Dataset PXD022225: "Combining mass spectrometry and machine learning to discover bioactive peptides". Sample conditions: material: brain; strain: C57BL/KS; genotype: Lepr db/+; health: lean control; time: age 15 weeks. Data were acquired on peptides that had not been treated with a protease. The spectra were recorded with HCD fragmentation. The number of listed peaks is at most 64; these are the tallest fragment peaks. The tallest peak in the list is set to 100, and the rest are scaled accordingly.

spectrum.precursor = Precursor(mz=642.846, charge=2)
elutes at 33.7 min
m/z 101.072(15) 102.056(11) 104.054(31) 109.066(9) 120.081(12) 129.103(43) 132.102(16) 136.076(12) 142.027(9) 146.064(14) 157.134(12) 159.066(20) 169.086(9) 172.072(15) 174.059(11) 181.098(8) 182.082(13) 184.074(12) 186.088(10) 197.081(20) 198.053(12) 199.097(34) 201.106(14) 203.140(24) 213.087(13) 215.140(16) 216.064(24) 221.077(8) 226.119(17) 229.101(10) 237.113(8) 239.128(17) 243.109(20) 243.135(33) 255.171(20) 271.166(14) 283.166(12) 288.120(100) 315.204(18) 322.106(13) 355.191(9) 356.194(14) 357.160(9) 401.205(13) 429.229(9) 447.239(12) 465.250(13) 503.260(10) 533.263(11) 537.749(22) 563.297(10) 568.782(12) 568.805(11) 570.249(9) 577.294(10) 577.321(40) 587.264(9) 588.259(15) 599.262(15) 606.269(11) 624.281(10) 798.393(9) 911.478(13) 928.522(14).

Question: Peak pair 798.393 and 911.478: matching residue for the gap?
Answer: Gap 113.085: leucine or isoleucine (L/I), residue mass 113.084.

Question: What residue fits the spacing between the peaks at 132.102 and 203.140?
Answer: It works out to 71.038, which fits alanine (A) (residue mass 71.037).

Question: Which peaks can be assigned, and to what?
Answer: 132.102 -> y1, 203.140 -> y2, 928.522 -> y9, 577.321 -> y11 2+, 229.101 -> b2, 357.160 -> b3, 599.262 -> b5, 798.393 -> b7, 911.478 -> b8, 577.294 -> b11 2+, 356.194 -> y4-H2O, 568.805 -> y11-NH3 2+, 447.239 -> b8-H2O 2+, 533.263 -> b10-NH3 2+, 568.782 -> b11-NH3 2+, 201.106 -> a2, 243.109 -> internal GNA, 101.072 -> imm(Q), 104.054 -> imm(M)

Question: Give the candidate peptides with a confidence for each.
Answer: MPQNQKAIGNAL
Assignment confidence: 0.99
Next best: -

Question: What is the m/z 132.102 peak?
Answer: The identity of the m/z 132.102 peak is y1: the last residue (L), charge 1+.

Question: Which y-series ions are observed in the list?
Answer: y1, y2, y9 and y11.

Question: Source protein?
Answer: ATP synthase peripheral stalk subunit d, mitochondrial (Atp5pd, Q9DCX2), residues 20 to 31.